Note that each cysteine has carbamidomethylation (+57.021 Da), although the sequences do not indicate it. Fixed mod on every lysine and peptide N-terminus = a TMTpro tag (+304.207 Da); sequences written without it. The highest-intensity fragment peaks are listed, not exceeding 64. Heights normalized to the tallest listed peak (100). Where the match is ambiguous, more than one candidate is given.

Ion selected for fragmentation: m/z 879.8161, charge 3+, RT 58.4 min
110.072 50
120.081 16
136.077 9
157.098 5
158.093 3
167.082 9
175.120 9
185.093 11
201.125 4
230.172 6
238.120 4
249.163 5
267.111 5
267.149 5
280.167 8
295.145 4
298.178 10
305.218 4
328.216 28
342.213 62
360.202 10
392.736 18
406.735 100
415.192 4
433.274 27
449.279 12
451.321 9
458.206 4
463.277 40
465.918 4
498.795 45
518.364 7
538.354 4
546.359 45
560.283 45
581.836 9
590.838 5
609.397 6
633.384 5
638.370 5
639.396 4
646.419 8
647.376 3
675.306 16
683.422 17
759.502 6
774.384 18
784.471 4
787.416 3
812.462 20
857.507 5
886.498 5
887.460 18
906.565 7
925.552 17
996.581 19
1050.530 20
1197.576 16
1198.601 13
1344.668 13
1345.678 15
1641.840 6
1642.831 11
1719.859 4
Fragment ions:
imm. H: 110.072
imm. F: 120.081
imm. Y: 136.077
internal PS-CO: 157.098
y1-NH3: 158.093
internal PS-H2O: 167.082
y1: 175.120
internal PS: 185.093
internal SI: 201.125
internal HE: 267.111
internal FF-CO: 267.149
internal PSI-H2O: 280.167
internal FF: 295.145
internal PSI: 298.178
cleaved tag: 305.218
b3++: 342.213
y3: 360.202
b4++: 406.735
b1: 433.274
internal FFY: 458.206
b5++: 463.277
b6++: 498.795
a2: 518.364
b2: 546.359
y5: 560.283
b8-H2O++: 581.836
b8++: 590.838
b9-H2O++: 638.370
b9++: 647.376
y6: 675.306
b3: 683.422
y7: 774.384
a4: 784.471
b4: 812.462
y8: 887.460
b5: 925.552
b6: 996.581
y9: 1050.530
y10: 1197.576
y11: 1344.668
y11 isotope: 1345.678
y14: 1641.840
y14 isotope: 1642.831
First choice: QLHELAPSIFFYLVDAEQGR - 0.90
Modified residues: only the fixed ones; Elemental formula: C116[13C]7H186N28[15N]2O34; Mass error: +12.9 ppm; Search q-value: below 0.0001; From protein: ER membrane protein complex subunit 1 (Emc1, Q8C7X2); Residues: 665-684; Neutral mass: 2636.426 Da; Stretches of unproven order: P7-S8, A16-E17, Q18-G19

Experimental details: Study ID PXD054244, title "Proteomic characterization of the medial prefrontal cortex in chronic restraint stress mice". The sample was taken from Mus musculus. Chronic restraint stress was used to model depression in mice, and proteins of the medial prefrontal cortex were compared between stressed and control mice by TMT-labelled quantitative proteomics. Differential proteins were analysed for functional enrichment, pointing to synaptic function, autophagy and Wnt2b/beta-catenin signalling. Experimental condition: material: medial prefrontal cortex. Digestion: trypsin. The mass spectrometer was Orbitrap Fusion Lumos.